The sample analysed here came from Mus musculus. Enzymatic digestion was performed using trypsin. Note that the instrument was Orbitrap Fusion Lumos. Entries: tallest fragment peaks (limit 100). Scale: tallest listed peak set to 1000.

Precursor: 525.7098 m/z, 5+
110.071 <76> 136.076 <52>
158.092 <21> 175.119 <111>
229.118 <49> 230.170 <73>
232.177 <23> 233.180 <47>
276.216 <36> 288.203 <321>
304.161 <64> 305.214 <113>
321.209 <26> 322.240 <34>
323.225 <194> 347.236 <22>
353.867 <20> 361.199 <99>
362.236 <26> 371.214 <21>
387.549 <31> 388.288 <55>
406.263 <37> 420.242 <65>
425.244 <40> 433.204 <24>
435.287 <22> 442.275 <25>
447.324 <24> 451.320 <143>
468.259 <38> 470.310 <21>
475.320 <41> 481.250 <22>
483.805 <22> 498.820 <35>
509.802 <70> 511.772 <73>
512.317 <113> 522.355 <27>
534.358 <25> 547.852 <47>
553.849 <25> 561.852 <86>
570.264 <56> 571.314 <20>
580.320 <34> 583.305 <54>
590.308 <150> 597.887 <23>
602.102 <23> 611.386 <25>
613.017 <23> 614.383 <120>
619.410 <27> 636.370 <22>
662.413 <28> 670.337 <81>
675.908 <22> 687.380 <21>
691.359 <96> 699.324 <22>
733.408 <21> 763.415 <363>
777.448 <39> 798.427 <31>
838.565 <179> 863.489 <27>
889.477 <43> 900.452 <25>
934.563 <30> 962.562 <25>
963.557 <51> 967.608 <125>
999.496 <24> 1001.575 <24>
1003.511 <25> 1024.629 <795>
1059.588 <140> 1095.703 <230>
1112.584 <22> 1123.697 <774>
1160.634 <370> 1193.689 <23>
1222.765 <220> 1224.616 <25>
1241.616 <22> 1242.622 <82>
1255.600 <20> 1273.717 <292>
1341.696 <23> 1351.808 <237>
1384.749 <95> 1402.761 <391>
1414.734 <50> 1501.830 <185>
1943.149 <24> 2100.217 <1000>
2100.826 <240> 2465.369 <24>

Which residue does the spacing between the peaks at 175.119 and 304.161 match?
Taking the difference yields 129.042, in agreement with glutamate (E), residue mass 129.043.

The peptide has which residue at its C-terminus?
R, that is, arginine.

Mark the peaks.
175.12 -> y1 +R | 304.16 -> y2 +E | 433.20 -> y3 +E | 570.26 -> y4 +H | 1059.59 -> y6 +GK[TMTpro] | 353.87 -> y6+++ | 1160.63 -> y7 +T | 387.55 -> y7+++ | 1273.72 -> y8 +I | 425.24 -> y8+++ | 1402.76 -> y9 +E | 468.26 -> y9+++ | 1501.83 -> y10 +V | 406.26 -> b1 +[TMTpro]-T | 838.57 -> b2 +K[TMTpro] | 967.61 -> b3 +E | 1024.63 -> b4 +G | 1123.70 -> b5 +V | 1222.77 -> b6 +V | 1351.81 -> b7 +E | 158.09 -> y1-NH3 | 1384.75 -> y9-H2O | 1095.70 -> a5 | 229.12 -> int(VE) | 110.07 -> immonium H | 305.21 -> cleaved tag

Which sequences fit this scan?
[TMTpro]-TK[TMTpro]EGVVEITGK[TMTpro]HEER (firm)

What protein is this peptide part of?
Heat shock protein beta-1 (Hspb1, P14602), residues 117 to 131.

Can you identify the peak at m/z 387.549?
The annotation at m/z 387.549 is y7+++, which stands for the last 7 residues (TGKHEER), charge 3+.

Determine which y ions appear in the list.
y1, y2, y3, y4, y6, y7, y8, y9 and y10.

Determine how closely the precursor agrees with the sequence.
Computed m/z 525.7096, giving +0.4 ppm error.